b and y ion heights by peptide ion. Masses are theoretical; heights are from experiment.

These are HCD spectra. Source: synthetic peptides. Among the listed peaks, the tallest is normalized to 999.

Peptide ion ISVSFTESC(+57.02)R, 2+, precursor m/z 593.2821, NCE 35
175.12	74	y1+
201.12	229	b2+
300.19	8	b3+
335.15	28	y2+
387.22	22	b4+
400.17	7	y6++
422.18	180	y3+
551.22	153	y4+
652.27	435	y5+
799.34	385	y6+
886.37	999	y7+
985.44	347	y8+
1072.47	450	y9+

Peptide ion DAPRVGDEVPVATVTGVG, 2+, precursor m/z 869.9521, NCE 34
175.11	83	y2+
187.07	74	b2+
284.12	24	b3+
333.18	82	y4+
470.23	77	b9++
518.76	283	b10++
568.29	110	b11++
596.32	33	b6+
603.81	103	b12++
654.33	129	b13++
711.34	149	b7+
754.39	31	b15++
840.38	323	b8+
939.45	999	b9+
1135.57	170	b11+
1206.61	169	b12+
1307.66	70	b13+
1406.73	29	b14+

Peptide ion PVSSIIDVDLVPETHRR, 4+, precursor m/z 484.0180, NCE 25
175.12	12	y1+
197.13	21	b2+
265.81	9	y6+++
284.16	42	b3+
285.17	13	y4++
371.19	78	b4+
374.87	4	y9+++
398.21	259	y6++
407.89	34	y10+++
446.24	3	y11+++
447.75	181	y7++
468.28	3	y3+
483.93	26	y12+++
484.28	312	b5+
504.29	388	y8++
561.80	999	y9++
597.36	78	b6+
611.34	310	y10++
668.85	657	y11++
698.37	3	y5+
712.39	264	b7+
725.39	27	y12++
795.42	15	y6+
811.46	7	b8+
926.48	41	b9+
1039.57	10	b10+

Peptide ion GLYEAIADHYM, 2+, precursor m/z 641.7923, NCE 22
150.06	79	y1+
171.11	145	b2+
313.12	85	y2+
334.18	385	b3+
450.18	120	y3+
463.22	261	b4+
485.74	40	b9++
534.26	474	b5+
556.74	718	y9++
565.21	298	y4+
636.24	999	y5+
647.34	314	b6+
718.38	120	b7+
749.33	752	y6+
820.37	981	y7+
833.40	35	b8+
949.41	715	y8+
970.46	127	b9+
1112.47	437	y9+
1133.53	116	b10+

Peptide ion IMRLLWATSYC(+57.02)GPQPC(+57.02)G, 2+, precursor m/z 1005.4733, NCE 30
236.07	265	y2+
333.12	999	y3+
401.23	37	b3+
514.32	38	b4+
558.23	38	y5+
627.40	110	b5+
813.48	80	b6+
884.52	76	b7+
985.57	69	b8+
1072.60	68	b9+
1235.66	73	b10+
1395.69	121	b11+
1452.71	113	b12+
1677.82	255	b14+

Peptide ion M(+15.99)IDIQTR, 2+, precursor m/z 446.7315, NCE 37
175.12	531	y1+
261.13	86	b2+
276.17	197	y2+
376.15	75	b3+
404.23	312	y3+
517.31	737	y4+
632.34	999	y5+
745.42	156	y6+

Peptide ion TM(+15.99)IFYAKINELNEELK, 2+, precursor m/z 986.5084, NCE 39
147.11	252	y1+
249.09	999	b2+
260.20	150	y2+
362.17	362	b3+
389.24	56	y3+
509.24	67	b4+
518.28	52	y4+
632.33	77	y5+
745.41	79	y6+
874.45	64	y7+
988.49	120	y8+
1101.58	98	y9+
1229.67	86	y10+
1463.77	64	y12+

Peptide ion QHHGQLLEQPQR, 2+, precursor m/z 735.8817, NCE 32
175.12	93	y1+
266.12	260	b2+
400.23	255	y3+
403.18	181	b3+
528.29	252	y4+
603.32	852	y10++
657.33	225	y5+
671.85	141	y11++
770.42	243	y6+
883.50	221	y7+
943.47	47	b8+
1011.56	227	y8+
1068.58	999	y9+
1205.64	827	y10+

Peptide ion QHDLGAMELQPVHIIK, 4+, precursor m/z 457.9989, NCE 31
147.11	232	y1+
260.20	118	y2+
266.12	25	b2+
311.65	16	b6++
353.73	201	y6++
373.28	68	y3+
381.15	108	b3+
403.23	23	y10+++
474.31	45	y8++
494.24	65	b4+
510.34	195	y4+
538.83	26	y9++
551.26	274	b5+
609.41	46	y5+
622.29	647	b6+
706.46	999	y6+
753.33	99	b7+
834.52	47	y7+
947.60	44	y8+
1076.65	13	y9+

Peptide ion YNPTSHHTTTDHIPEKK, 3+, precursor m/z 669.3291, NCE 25
147.11	41	y1+
275.21	65	y2+
278.11	339	b2+
376.23	17	y6++
501.30	87	y4+
520.23	9	b9++
585.31	9	y10++
614.39	13	y5+
628.27	27	b11++
653.84	20	y11++
696.80	30	b12++
722.37	22	y12++
751.45	26	y6+
753.34	44	b13++
765.89	44	y13++
816.41	28	y14++
864.94	999	y15++
866.39	33	b15++
921.96	20	y16++
930.44	45	b16++
1068.57	8	y9+
1255.53	9	b11+

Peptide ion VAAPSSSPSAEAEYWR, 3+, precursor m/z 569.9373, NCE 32
171.11	556	b2+
175.12	240	y1+
242.15	188	b3+
262.63	27	y3++
361.20	269	y2+
362.67	22	y5++
513.27	53	b6+
524.26	713	y3+
554.76	278	y9++
598.27	22	y10++
600.30	142	b7+
653.30	674	y4+
685.30	49	y12++
724.34	999	y5+
733.83	23	y13++
769.35	20	y14++
784.38	60	b9+
853.38	532	y6+
855.42	137	b10+
924.42	299	y7+
984.46	74	b11+
1011.45	265	y8+
1108.51	121	y9+
1195.54	25	y10+
1369.60	15	y12+

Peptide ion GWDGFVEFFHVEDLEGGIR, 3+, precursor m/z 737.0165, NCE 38
175.12	382	y1+
244.11	997	b2+
266.15	25	y5++
288.20	23	y2+
345.22	55	y3+
359.14	147	b3+
402.25	474	y4+
416.16	86	b4+
531.29	166	y5+
562.79	439	y10++
636.32	144	y11++
644.37	761	y6+
661.30	23	b11++
709.86	100	y12++
759.40	400	y7+
774.38	110	y13++
823.91	113	y14++
888.44	923	y8+
925.96	64	y16++
983.47	35	y17++
987.51	999	y9+
1124.57	749	y10+
1271.64	392	y11+
1418.71	184	y12+
1547.75	106	y13+

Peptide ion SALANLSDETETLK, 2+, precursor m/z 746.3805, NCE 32
147.11	69	y1+
159.08	252	b2+
260.20	59	y2+
272.16	629	b3+
343.20	139	b4+
361.24	157	y3+
457.24	67	b5+
490.29	89	y4+
518.26	13	y9++
570.32	87	b6+
575.29	5	y10++
591.33	142	y5+
667.35	6	y12++
720.38	141	y6+
835.40	222	y7+
922.44	999	y8+
1035.52	347	y9+
1149.56	495	y10+
1220.60	395	y11+
1232.56	7	b12+
1333.68	46	y12+